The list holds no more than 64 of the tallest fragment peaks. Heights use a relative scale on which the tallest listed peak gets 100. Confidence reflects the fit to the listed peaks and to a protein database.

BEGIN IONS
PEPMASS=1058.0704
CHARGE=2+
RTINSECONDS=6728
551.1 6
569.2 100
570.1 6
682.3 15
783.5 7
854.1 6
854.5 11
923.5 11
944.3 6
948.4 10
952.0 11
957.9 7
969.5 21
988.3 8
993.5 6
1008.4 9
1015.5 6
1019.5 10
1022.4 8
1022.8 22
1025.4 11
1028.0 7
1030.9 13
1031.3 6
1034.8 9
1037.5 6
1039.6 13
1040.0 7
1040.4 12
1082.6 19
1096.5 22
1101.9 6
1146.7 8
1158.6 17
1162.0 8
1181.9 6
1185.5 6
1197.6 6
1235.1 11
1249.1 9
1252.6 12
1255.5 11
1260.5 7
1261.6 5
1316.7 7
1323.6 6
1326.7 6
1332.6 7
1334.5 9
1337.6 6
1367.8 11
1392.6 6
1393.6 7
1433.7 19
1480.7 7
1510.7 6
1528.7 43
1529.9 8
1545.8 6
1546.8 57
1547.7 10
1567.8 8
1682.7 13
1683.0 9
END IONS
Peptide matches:
1. VIGYN(deam)SLDGLIDATLPPSIR (confidence 98%)
Chemical formula: C95H155N23O31 | Mass error: +0.1 ppm | Share of listed intensity explained: 54% | Bond coverage: 14 of 19 | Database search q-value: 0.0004
Annotated peaks:
mz,ion
569.2,y5
570.1,y5 isotope
682.3,y6
783.5,y7
854.5,y8
923.5,y17++
952.0,y18++
969.5,y9
1008.4,y19++
1015.5,b10-H2O
1082.6,y10
1146.7,b11
1252.6,y12
1261.6,b12
1332.6,b13
1367.8,y13
1433.7,b14
1480.7,y14
1528.7,b15-H2O
1529.9,b15-H2O isotope
1546.8,b15
1547.7,b15 isotope
1567.8,y15
1683.0,y16

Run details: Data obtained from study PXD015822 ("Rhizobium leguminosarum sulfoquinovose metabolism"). Species: Rhizobium cf. leguminosarum. Sample details: material: whole cell lysate; treatment: sulfoquinovose. enzyme=trypsin. Fragment spectra were generated by CID and measured on LTQ Orbitrap Elite. Fragments were measured at unit resolution, so match them within 0.5 m/z.